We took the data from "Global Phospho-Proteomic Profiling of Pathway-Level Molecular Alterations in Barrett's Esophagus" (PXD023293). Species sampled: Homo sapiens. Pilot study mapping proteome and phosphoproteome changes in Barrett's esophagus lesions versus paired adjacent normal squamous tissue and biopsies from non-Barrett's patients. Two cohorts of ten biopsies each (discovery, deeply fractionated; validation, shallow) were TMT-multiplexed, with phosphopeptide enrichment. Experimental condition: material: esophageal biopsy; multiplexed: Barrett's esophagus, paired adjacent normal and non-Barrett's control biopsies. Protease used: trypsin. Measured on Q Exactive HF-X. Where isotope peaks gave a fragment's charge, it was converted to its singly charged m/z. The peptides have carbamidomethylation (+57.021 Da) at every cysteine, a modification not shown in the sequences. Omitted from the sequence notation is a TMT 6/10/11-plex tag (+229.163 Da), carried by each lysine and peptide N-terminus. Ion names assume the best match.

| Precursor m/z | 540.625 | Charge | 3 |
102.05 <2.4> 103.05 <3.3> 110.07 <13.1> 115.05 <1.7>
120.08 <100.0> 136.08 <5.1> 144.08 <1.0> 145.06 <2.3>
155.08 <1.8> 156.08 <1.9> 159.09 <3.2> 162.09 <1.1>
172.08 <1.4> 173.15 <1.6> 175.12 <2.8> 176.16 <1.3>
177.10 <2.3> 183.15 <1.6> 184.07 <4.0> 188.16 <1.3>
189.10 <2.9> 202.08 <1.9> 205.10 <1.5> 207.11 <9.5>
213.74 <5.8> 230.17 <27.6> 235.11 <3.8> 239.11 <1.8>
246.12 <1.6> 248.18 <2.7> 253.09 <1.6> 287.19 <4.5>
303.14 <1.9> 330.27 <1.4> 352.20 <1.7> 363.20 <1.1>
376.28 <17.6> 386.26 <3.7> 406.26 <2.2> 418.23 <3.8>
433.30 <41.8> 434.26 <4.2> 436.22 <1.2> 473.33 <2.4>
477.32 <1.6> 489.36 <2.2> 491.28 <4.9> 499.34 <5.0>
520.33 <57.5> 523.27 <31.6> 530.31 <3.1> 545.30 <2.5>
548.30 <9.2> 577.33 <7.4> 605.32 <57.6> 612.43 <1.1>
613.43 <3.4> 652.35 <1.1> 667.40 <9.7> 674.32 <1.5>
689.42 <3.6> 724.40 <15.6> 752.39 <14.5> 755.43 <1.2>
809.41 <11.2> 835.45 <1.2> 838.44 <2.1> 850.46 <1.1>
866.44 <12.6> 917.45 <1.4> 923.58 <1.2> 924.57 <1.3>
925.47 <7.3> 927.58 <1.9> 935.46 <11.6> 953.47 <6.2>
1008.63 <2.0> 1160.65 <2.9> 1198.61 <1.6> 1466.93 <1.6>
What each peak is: {"115.05": "int. GG", "120.08": "F immonium", "145.06": "int. GS", "177.10": "int. FG-CO", "184.07": "int. GGS-H2O", "202.08": "int. GGS", "205.10": "int. FG", "207.11": "int. SF-CO", "230.17": "intact tag", "235.11": "int. SF", "287.19": "b1", "376.28": "y1", "406.26": "a2", "433.30": "y2", "434.26": "b2", "491.28": "b3", "520.33": "y3", "548.30": "b4", "577.33": "a5", "605.32": "b5", "667.40": "y4", "724.40": "a6", "752.39": "b6", "809.41": "b7", "838.44": "a8", "850.46": "y7-H2O", "866.44": "b8", "925.47": "a9", "935.46": "b9-H2O", "953.47": "b9"}
Best match: GFGGGFGGSFSGK, near certain, 99%
PTMs: only the fixed ones; Chemical formula: C69[13C]8H112N16[15N]2O20; Matched intensity: 75%; Cleavages seen: 12 of 12; Protein: Keratin, type II cytoskeletal 4 (KRT4, P19013); Location: 84-96; Species: Homo sapiens; Stretches of unproven order: none